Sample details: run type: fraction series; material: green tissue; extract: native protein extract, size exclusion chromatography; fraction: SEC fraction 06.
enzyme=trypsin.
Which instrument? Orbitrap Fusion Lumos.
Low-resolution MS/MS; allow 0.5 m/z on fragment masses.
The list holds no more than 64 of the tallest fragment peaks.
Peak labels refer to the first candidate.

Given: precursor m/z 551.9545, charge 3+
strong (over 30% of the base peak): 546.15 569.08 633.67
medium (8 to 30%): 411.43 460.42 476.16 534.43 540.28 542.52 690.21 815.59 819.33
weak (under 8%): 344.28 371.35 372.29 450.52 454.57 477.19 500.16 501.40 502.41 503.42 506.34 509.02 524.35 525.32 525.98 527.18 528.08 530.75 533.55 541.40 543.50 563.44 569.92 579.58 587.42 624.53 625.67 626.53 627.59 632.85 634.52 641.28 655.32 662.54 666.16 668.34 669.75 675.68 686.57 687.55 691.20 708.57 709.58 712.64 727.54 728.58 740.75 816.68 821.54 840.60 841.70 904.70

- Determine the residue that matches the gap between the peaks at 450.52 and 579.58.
  Gap: 129.06 | Match: glutamate (E) | Residue mass: 129.04

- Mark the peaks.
  - 411.43: y6 2+
- 450.52: y3
- 460.42: y11 3+
- 476.16: y7 2+
- 546.15: prec-H2O 3+
- 569.08: y9 2+
- 579.58: y4
- 633.67: y10 2+
- 690.21: y11 2+
- 708.57: y5
- 709.58: y5 M+1
- 815.59: b7-H2O
- 816.68: b7-H2O M+1
- 821.54: y6

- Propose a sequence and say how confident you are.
  1. QFIESVELEEFKR, probability 0.99

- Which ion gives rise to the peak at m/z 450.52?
  The signal at m/z 450.52 is annotated y3: the last 3 residues (FKR), charge 1+.